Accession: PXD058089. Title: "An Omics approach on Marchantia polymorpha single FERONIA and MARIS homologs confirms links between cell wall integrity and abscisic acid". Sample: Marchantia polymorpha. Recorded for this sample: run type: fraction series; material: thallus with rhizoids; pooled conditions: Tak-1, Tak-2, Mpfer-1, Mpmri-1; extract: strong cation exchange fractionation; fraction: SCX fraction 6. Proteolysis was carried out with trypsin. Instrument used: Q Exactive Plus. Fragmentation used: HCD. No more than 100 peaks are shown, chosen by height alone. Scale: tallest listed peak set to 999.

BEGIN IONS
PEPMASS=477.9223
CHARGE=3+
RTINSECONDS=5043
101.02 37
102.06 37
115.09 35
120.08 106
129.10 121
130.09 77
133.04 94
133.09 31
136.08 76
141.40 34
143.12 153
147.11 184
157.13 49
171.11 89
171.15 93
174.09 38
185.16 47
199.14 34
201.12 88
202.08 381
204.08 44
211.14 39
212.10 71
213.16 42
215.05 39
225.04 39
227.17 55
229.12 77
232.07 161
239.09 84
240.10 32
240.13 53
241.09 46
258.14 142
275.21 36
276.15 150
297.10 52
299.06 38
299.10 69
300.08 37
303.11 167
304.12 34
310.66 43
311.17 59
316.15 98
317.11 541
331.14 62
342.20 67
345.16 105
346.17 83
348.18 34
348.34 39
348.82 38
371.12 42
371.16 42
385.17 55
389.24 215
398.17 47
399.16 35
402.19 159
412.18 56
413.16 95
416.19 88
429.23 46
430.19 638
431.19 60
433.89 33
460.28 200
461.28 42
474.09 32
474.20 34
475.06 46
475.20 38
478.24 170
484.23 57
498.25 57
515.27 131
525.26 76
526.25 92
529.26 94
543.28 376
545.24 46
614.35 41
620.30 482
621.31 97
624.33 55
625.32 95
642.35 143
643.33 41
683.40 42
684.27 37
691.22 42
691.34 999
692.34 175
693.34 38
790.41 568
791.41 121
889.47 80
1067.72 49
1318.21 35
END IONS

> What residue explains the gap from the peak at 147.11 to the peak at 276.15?
With a residue mass of 129.04, glutamate (E) matches the gap of 129.04.

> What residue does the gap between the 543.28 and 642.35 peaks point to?
For a gap of 99.07, the match is valine (V), with residue mass 99.07.

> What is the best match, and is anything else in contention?
1. NSDILVVAC(+57.02)ALEK [99%]

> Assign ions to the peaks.
ion	m/z
imm E	102.06
y1-H2O	129.10
y1-NH3	130.09
imm C(cam)	133.04
int. VA-CO	143.12
y1	147.11
int. VA	171.11
int. VV-CO	171.15
a2	174.09
int. LV-CO	185.16
int. VV	199.14
int. DI-CO	201.12
b2	202.08
int. AC(+57.02)-CO	204.08
int. LV	213.16
int. IL	227.17
int. DI	229.12
int. AC(+57.02)	232.07
y2-H2O	258.14
y2	276.15
b3-H2O	299.10
b3-NH3	300.08
int. AC(+57.02)A	303.11
int. AC(+57.02)A 13C	304.12
y5++	310.66
int. SDI	316.15
b3	317.11
int. VAC(+57.02)	331.14
int. DIL	342.20
int. C(+57.02)AL	345.16
y6++	346.17
y3	389.24
b4-H2O	412.18
b4-NH3	413.16
int. SDIL	429.23
b4	430.19
b4 13C	431.19
y4	460.28
y4 13C	461.28
int. C(+57.02)ALE	474.20
b5-H2O	525.26
b5-NH3	526.25
b5	543.28
a6	614.35
y5	620.30
y5 13C	621.31
b6-H2O	624.33
b6-NH3	625.32
b6	642.35
y6	691.34
y6 13C	692.34
y6 13C2	693.34
y7	790.41
y7 13C	791.41
y8	889.47

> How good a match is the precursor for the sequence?
Error in ppm: +0.8 (calculated m/z 477.9219).